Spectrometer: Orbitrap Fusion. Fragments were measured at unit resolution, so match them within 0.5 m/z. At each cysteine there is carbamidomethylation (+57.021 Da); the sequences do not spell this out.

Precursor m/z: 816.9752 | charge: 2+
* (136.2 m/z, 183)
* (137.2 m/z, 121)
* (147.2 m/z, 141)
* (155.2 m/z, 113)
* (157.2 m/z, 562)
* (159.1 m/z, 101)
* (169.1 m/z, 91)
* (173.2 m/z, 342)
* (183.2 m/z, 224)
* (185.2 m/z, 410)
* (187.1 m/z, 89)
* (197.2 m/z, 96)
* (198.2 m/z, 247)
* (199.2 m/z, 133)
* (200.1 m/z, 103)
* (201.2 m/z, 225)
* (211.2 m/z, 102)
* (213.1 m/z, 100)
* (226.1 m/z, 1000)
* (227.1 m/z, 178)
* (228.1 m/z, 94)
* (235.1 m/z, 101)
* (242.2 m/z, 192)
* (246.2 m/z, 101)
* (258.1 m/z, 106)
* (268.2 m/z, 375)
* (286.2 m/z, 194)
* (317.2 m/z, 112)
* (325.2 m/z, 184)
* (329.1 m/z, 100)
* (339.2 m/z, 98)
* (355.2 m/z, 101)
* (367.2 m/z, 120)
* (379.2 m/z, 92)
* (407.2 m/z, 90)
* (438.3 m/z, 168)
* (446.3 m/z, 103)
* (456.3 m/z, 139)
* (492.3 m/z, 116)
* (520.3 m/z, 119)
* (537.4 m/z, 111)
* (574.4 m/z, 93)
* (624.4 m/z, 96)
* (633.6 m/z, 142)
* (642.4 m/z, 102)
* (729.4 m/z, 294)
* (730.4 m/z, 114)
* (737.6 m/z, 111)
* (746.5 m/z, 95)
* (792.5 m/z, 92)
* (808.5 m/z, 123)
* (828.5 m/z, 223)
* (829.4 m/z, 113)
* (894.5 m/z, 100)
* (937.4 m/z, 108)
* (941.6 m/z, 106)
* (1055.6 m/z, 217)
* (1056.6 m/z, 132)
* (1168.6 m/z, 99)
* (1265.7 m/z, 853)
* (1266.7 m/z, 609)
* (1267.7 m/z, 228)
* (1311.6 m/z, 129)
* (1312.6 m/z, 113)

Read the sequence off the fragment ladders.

The neutral mass calculated from the precursor m/z 816.9752 and charge 2+ is 1631.936 Da.

y ladder, read from the C-terminal end, beginning with water plus a proton (19.018):
y? 155.2: +136.2 = an unresolved gap
y? 242.2: +87.0 = S
y? 355.2: +113.0 = L/I
y? 456.3: +101.1 = T
y? 642.4: +186.1 = a gap that may be W, or A + D, or E + G, or S + V (this step gives no order)
y? 729.4: +87.0 = S
y? 828.5: +99.1 = V
y? 941.6: +113.1 = L/I
y? 1055.6: +114.0 = N
y? 1168.6: +113.0 = L/I
y? 1265.7: +97.1 = P
Subtract the last y ion from the whole peptide (MH+): 367.2 = an unresolved gap

That gives [367.2]PLNLVS[186.1]TLS[136.2]; these steps do not settle the rest. Mass does not tell L from I, so L stands for either.

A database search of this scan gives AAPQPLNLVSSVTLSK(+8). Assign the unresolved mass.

367.2: AAPQ, 367.186 by calculation
186.1: SV, 186.100 by calculation
136.2: K(+8), 136.109 by calculation
The whole peptide comes to 1631.934 Da, against 1631.936 measured.

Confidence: secure, 99%
Marked peaks: y12+ 1265.7, y12+ 13C 1266.7, y7+ 729.4, y8+ 828.5, y10+ 1055.6, y2+ 242.2, y4-H2O+ 438.3, y12++ 633.6, y4+ 456.3, y10+ 13C 1056.6, y7+ 13C 730.4, y1+ 155.2, y8+ 13C 829.4, y5-H2O+ 537.4, y9+ 941.6, y6+ 642.4, y3+ 355.2, y11+ 1168.6, y6-H2O+ or y12-H2O++ 624.4